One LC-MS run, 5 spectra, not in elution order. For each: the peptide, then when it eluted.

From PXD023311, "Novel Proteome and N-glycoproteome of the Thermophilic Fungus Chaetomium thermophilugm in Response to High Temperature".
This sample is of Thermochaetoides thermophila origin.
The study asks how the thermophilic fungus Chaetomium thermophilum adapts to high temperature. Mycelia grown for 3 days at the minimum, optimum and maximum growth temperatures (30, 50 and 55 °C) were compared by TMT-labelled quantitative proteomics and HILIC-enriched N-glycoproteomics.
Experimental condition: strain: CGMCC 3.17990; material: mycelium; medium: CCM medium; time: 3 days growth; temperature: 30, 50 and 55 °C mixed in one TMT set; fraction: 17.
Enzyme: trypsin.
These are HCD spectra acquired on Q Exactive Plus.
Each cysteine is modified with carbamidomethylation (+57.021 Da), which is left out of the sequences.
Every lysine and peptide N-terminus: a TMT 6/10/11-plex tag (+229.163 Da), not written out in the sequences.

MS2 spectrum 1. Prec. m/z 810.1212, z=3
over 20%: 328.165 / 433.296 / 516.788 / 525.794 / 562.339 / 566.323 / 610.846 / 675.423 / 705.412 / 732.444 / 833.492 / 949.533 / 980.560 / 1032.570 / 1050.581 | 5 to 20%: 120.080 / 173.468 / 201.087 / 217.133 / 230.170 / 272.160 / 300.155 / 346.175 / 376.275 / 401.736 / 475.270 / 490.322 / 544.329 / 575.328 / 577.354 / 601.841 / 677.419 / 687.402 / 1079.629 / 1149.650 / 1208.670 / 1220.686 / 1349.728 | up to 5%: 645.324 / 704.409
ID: FLSQPFTVAQ[+0.9840]VFTGIEGK (confidence 99%)
Fragment matches: 705.412 (b4), 732.444 (y5), 562.339 (y3), 433.296 (y2), 833.492 (y6), 980.560 (y7), 328.165 (internal-PFT-H2O), 1050.581 (b7), 1032.570 (b7-H2O), 675.423 (y4), 949.533 (b6), 1349.728 (b10), 1149.650 (b8), 376.275 (y1), 230.170 (tag ion), 201.087 (internal-AQ[+0.9840]), 300.155 (internal-VAQ[+0.9840]), 687.402 (b4-H2O), 120.080 (immonium F), 1220.686 (b9), 1079.629 (y8), 577.354 (b3), 346.175 (internal-PFT), 490.322 (b2), 677.419 (a4), 1208.670 (y9), 272.160 (internal-TVA), 544.329 (y3-H2O), 645.324 (internal-PFTVAQ[+0.9840])
tR = 36.3 min

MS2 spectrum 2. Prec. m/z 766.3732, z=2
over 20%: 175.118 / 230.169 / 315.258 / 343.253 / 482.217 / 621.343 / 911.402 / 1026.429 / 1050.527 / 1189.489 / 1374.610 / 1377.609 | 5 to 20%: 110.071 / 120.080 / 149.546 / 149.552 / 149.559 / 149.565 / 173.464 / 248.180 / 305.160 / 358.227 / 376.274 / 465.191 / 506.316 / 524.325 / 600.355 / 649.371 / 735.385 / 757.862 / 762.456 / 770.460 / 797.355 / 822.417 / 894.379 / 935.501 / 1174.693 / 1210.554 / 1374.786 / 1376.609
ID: LYN[+0.9840]NSIDCFR (confidence 99%)
Fragment matches: 911.402 (y7), 621.343 (b3), 230.169 (tag ion), 482.217 (y3), 1050.527 (b7), 343.253 (b1), 1026.429 (y8), 1189.489 (y9), 315.258 (a1), 175.118 (y1), 506.316 (b2), 822.417 (b5), 894.379 (y7-NH3), 120.080 (immonium F), 757.862 (prec-NH3^2), 735.385 (b4), 797.355 (y6), 305.160 (y2-NH3), 465.191 (y3-NH3), 935.501 (b6), 1210.554 (b8)
tR = 24.3 min

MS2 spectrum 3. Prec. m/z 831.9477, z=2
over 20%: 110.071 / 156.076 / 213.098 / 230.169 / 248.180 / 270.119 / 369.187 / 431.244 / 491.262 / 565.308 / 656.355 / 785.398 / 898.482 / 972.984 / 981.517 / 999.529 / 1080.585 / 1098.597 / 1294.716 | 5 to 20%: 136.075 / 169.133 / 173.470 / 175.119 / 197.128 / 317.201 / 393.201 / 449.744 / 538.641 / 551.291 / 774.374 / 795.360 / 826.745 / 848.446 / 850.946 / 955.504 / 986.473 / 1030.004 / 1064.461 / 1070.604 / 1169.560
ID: SNPQELTVPVVGGH (confidence 90%)
Fragment matches: 999.529 (b7), 1098.597 (b8), 565.308 (y6), 156.076 (y1), 270.119 (y3), 369.187 (y4), 1080.585 (b8-H2O), 785.398 (b5), 898.482 (b6), 981.517 (b7-H2O), 431.244 (b2), 213.098 (y2), 230.169 (tag ion), 110.071 (immonium H), 656.355 (b4), 1294.716 (b10), 197.128 (internal-VP), 1070.604 (a8), 169.133 (internal-VP-CO), 317.201 (b1)
tR = 20.5 min

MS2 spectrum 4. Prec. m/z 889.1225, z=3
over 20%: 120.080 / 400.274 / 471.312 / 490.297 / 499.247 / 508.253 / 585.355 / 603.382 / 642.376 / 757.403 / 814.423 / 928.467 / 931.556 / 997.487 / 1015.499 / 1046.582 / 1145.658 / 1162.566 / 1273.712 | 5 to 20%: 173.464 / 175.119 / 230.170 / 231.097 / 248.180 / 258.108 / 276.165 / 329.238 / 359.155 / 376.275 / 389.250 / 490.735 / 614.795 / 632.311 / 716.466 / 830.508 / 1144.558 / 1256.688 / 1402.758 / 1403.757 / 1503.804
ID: VAANGN[+0.9840]GNSFTEQVDTNIITLTR (confidence 99%)
Fragment matches: 1046.582 (y9), 1145.658 (y10), 490.297 (y4), 120.080 (immonium F), 931.556 (y8), 603.382 (y5), 1015.499 (b9), 585.355 (b4), 928.467 (b8), 757.403 (b6), 997.487 (b9-H2O), 642.376 (b5), 471.312 (b3), 1273.712 (y11), 814.423 (b7), 400.274 (b2), 1162.566 (b10), 830.508 (y7), 175.119 (y1), 230.170 (tag ion), 276.165 (y2), 329.238 (b1), 231.097 (internal-TE), 1256.688 (y11-NH3), 716.466 (y6), 1403.757 (y12 13C), 389.250 (y3), 1402.758 (y12), 1503.804 (y13), 258.108 (internal-EQ), 359.155 (internal-TEQ), 1144.558 (b10-H2O)
tR = 32.4 min

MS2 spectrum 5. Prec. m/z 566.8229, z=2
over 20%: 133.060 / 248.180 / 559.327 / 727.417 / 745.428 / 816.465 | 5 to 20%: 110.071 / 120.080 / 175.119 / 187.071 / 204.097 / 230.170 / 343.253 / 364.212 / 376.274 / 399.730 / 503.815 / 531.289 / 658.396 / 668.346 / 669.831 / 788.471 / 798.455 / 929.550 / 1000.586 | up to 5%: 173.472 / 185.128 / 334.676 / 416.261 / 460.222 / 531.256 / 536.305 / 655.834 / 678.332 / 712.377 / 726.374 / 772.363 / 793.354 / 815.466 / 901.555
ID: ITDVSALAN (confidence 99%)
Fragment matches: 816.465 (b6), 727.417 (b5-H2O), 745.428 (b5), 559.327 (b3), 133.060 (y1), 929.550 (b7), 798.455 (b6-H2O), 204.097 (y2), 658.396 (b4), 187.071 (y2-NH3), 788.471 (a6), 230.170 (tag ion), 343.253 (b1), 1000.586 (b8), 185.128 (internal-AL), 901.555 (a7)
tR = 24.1 min